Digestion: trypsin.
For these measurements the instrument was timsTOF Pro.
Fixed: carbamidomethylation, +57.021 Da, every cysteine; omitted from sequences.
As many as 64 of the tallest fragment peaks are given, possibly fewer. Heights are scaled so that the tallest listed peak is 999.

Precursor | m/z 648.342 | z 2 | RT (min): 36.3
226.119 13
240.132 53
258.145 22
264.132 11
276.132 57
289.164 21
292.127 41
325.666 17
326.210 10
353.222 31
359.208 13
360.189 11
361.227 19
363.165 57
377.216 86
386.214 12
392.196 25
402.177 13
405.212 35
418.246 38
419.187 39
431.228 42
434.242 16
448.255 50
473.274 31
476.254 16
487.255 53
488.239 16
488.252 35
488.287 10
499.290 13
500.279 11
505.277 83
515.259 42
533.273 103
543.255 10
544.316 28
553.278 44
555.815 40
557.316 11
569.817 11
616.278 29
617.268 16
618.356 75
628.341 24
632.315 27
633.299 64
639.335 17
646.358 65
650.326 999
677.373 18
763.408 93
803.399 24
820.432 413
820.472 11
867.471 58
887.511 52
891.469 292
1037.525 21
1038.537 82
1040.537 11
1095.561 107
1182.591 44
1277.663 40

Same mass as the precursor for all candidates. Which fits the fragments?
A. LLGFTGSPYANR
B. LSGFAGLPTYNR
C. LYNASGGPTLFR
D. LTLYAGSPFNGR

Choice B, LSGFAGLPTYNR. The b and y ion matches total 2 for A, 14 for B, 1 for C and 1 for D.

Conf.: 0.99
Peaks accounted for: 289.16 y2, 553.28 y4, 650.33 y5, 763.41 y6, 820.43 y7, 891.47 y8, 1038.54 y9, 1095.56 y10, 1182.59 y11, 258.15 b3, 405.21 b4, 476.25 b5, 533.27 b6, 646.36 b7, 632.32 y5-18, 633.30 y5-17, 803.40 y7-17, 240.13 b3-18, 515.26 b6-18, 628.34 b7-18, 377.22 a4, 448.26 a5, 505.28 a6, 639.34 p-18^2, 276.13 int GFA, 363.17 int SGFA